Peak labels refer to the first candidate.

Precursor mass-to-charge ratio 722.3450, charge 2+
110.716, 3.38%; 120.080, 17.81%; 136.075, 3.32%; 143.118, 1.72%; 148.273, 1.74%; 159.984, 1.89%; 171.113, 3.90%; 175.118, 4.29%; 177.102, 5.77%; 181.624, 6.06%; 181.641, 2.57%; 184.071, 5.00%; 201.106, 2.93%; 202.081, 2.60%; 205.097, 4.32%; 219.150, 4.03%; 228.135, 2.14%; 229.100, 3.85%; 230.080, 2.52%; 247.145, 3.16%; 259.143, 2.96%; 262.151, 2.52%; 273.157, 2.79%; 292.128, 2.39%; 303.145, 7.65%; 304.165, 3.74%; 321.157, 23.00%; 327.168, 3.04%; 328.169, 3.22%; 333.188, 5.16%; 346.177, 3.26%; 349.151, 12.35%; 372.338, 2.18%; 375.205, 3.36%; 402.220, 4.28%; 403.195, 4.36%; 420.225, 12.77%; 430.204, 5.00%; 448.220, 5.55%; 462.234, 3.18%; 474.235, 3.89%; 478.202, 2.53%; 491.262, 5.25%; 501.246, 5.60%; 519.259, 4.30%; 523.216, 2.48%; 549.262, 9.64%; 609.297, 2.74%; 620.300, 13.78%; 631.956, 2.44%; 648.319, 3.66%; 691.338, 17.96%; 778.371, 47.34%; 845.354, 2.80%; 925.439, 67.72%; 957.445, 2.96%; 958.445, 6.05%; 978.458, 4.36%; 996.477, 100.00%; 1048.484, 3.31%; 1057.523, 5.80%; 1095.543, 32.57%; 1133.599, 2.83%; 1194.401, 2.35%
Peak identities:
| m/z | ion |
|---|---|
| 175.118 | y1+ |
| 262.151 | y2+ |
| 333.188 | y3+ |
| 462.234 | y4+ |
| 549.262 | y5+ |
| 620.300 | y6+ |
| 691.338 | y7+ |
| 778.371 | y8+ |
| 925.439 | y9+ |
| 996.477 | y10+ |
| 1095.543 | y11+ |
| 202.081 | b3+ |
| 349.151 | b4+ |
| 448.220 | b5+ |
| 519.259 | b6+ |
| 978.458 | y10-H2O+ |
| 184.071 | b3-H2O+ |
| 501.246 | b6-H2O+ |
| 648.319 | b7-H2O+ |
| 321.157 | a4+ |
| 420.225 | a5+ |
| 491.262 | a6+ |
| 143.118 | int. VA-CO |
| 171.113 | int. VA |
| 177.102 | int. GF-CO |
| 205.097 | int. GF |
| 219.150 | int. FV-CO |
| 247.145 | int. FV |
| 292.128 | int. SGF |
| 304.165 | int. GFV |
| 375.205 | int. GFVA |
| 120.080 | Imm-F |
Candidate sequences:
1. GSGFVAFSAASEASR, near certain, 99%
Modified residues: none
Chemical formula: C62H94N18O22
Precursor mass error: -2.5 ppm
Cleavages seen: 12 of 14
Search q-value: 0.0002

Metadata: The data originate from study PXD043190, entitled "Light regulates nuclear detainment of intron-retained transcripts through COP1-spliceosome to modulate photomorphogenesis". The sample was taken from Arabidopsis thaliana. Proteolytic enzyme: trypsin. These are HCD spectra acquired on Orbitrap Fusion.